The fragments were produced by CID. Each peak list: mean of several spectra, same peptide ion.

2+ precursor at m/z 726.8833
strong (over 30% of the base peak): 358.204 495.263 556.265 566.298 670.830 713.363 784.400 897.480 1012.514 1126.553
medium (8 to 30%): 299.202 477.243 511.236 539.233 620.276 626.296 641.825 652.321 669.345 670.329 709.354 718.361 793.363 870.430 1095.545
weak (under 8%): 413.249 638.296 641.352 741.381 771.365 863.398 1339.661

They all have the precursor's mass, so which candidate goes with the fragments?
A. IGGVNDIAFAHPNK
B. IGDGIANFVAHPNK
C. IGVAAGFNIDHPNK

A

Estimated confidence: 99%
Ion assignments:
y3 358.204
y4 495.263
b6-17 539.233
b6 556.265
y5 566.298
a7 641.352
y12^2+ 641.825
b7-17 652.321
b7 669.345
y13^2+ 670.329
y13^2+ M+1 670.830
y6 713.363
precursor-17^2+ 718.361
y7 784.400
b9-17 870.430
y8 897.480
y9 1012.514
b11 1095.545
y10 1126.553
y13 1339.661